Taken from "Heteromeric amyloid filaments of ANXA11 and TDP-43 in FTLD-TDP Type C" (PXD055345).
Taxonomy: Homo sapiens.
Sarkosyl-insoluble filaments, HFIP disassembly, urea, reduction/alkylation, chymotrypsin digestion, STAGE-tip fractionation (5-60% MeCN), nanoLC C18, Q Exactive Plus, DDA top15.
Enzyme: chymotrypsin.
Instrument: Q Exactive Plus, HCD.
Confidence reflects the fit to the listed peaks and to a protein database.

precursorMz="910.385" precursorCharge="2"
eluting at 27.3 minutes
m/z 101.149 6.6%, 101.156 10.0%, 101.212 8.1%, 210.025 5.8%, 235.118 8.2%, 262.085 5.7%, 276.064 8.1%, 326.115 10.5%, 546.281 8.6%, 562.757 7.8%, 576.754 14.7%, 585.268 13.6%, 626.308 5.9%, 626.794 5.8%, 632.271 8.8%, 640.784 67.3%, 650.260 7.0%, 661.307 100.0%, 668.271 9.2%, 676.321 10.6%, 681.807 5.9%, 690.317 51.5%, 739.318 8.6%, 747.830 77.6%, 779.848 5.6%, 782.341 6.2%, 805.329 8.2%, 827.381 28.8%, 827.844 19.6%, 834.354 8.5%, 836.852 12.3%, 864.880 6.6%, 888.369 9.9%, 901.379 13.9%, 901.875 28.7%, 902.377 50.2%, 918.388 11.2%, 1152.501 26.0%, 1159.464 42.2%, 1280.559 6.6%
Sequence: TC(+57.02)KRDPC(+57.02)PHQVDC(+57.02)F
Match probability: 99%
Modifications: carbamidomethylation on C2, carbamidomethylation on C7 and carbamidomethylation on C13
Intensity explained: 80%
Backbone bonds with an ion: 10 of 13
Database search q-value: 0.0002
Protein's organism: Homo sapiens
Neutral mass: 1818.755 Da
Interpreted peaks: 235.118 is int(PH); 262.085 is b2; 276.064 is int(DC(+57.02)); 326.115 is y2; 546.281 is b4; 576.754 is b9²⁺; 632.271 is b10-NH3²⁺; 640.784 is b10²⁺; 650.260 is y5-H2O; 661.307 is b5; 668.271 is y5; 681.807 is b11-NH3²⁺; 690.317 is b11²⁺; 739.318 is b12-NH3²⁺; 747.830 is b12²⁺; 779.848 is y12²⁺; 805.329 is y6; 827.844 is b13²⁺; 901.379 is precursor-H2O²⁺; 901.875 is precursor-NH3²⁺; 902.377 is y7; 918.388 is b7; 1152.501 is b9; 1159.464 is y9; 1280.559 is b10